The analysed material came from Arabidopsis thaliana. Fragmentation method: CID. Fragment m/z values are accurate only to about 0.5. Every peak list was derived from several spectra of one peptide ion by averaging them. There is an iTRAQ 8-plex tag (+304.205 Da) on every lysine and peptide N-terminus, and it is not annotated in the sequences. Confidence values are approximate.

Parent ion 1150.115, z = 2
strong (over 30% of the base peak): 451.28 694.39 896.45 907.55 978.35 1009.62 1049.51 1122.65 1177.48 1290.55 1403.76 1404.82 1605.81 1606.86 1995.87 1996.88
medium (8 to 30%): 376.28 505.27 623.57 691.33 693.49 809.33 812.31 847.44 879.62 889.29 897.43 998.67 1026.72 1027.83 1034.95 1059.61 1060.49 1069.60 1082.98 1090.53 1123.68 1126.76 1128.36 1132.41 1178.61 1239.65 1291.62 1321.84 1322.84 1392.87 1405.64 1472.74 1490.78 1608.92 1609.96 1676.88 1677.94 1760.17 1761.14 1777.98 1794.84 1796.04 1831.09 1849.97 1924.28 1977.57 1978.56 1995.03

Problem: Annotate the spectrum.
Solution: 376.28 (b1), 451.28 (y1), 505.27 (b2), 623.57 (y3), 691.33 (b4), 694.39 (y4), 809.33 (y5), 889.29 (b6-H2O or y15-H2O(2+)), 896.45 (y6), 897.43 (y6 iso1), 907.55 (b6), 978.35 (b7), 1009.62 (y7), 1049.51 (b8), 1122.65 (y8), 1123.68 (y8 iso1), 1177.48 (b9), 1178.61 (b9 iso1), 1290.55 (b10), 1291.62 (b10 iso1), 1321.84 (y10), 1322.84 (y10 iso1), 1392.87 (y11), 1403.76 (b11), 1404.82 (b11 iso1), 1472.74 (b12-H2O), 1490.78 (b12), 1605.81 (b13), 1606.86 (b13 iso1), 1608.92 (y13), 1609.96 (y13 iso1), 1676.88 (b14), 1677.94 (b14 iso1), 1777.98 (b15 or y15-NH3), 1794.84 (y15)

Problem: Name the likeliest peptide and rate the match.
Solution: AEGESEAAQLISDATAK, 0.99

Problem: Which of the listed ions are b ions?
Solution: b1, b2, b4, b6, b7, b8, b9, b10, b11, b12, b13 and b14.

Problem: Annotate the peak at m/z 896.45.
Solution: Peak at m/z 896.45, assigned y6: the last 6 residues (SDATAK), charge 1+.

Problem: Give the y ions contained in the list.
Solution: y1, y3, y4, y5, y6, y7, y8, y10, y11, y13 and y15.

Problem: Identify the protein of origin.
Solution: Prohibitin-3, mitochondrial (PHB3, O04331), residues 219 to 235 (shared; other genes: 1).